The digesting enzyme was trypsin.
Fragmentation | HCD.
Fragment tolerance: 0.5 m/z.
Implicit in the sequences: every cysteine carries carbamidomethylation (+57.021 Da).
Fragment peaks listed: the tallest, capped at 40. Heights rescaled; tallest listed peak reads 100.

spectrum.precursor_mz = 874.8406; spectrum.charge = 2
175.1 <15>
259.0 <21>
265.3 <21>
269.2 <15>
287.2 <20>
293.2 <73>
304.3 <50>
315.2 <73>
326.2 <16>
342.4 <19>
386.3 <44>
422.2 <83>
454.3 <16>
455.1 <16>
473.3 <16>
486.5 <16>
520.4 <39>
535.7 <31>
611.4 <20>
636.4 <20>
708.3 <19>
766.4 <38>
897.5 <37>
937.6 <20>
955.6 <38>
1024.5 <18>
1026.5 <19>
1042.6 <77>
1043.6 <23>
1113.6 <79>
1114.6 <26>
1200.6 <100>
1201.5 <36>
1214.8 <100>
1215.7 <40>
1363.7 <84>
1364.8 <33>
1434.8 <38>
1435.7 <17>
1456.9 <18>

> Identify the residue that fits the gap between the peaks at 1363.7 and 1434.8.
The residue matching the gap of 71.1 is alanine (A), residue mass 71.0.

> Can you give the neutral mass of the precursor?
1747.667 Da, found by subtracting 1.00728 from the m/z and multiplying the difference by 2.

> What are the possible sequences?
ADQAYSSEMMDTDER, 0.99

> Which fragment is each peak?
175.1 = y1 | 287.2 = a3 or y2-NH3 | 304.3 = y2 | 315.2 = b3 | 386.3 = b4 | 520.4 = y4 | 636.4 = b6 | 766.4 = y6 | 897.5 = y7 | 1026.5 = y8 | 1113.6 = y9 | 1200.6 = y10 | 1201.5 = y10 iso1 | 1363.7 = y11 | 1364.8 = y11 iso1 | 1434.8 = y12 | 1435.7 = y12 iso1

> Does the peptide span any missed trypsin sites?
Missed sites: 0.

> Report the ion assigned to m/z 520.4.
Peak at m/z 520.4, assigned y4: the last 4 residues (TDER), charge 1+.